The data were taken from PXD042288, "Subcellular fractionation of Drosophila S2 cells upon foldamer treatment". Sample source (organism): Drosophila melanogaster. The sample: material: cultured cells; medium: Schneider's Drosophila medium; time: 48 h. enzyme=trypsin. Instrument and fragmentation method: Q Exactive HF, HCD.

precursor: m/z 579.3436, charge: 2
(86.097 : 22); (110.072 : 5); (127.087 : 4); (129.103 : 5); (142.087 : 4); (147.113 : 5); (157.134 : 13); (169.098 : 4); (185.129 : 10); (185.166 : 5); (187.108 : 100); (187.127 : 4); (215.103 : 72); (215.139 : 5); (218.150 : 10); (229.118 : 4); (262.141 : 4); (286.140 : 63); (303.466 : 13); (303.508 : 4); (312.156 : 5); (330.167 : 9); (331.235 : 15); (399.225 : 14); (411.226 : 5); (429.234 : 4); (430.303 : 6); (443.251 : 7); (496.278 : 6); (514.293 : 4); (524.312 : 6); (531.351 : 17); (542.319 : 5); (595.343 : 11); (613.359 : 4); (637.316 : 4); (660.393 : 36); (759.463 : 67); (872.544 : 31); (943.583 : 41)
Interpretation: DVALVETVIAK, firm
Mods: none; Formula: C52H92N12O17; Calculated monoisotopic mass: 1156.6703 Da; Mass error: +2.0 ppm; Protein match: serine--tRNA ligase (SerRS, Q9VQL1); Position in protein: 29-39; Organism: Drosophila melanogaster; Stretches of unproven order: D1-V2
Explained peaks: [(86.10, "Imm-L/I"), (129.10, "y1-H2O+"), (147.11, "y1+"), (157.13, "internal AL-CO"), (185.13, "internal AL"), (187.11, "a2+"), (215.10, "b2+"), (218.15, "y2+"), (229.12, "internal VE"), (286.14, "b3+"), (312.16, "internal VET-H2O"), (330.17, "internal VET"), (331.24, "y3+"), (399.23, "b4+"), (429.23, "internal VETV"), (430.30, "y4+"), (443.25, "internal LVET"), (531.35, "y5+"), (660.39, "y6+"), (759.46, "y7+"), (872.54, "y8+"), (943.58, "y9+")]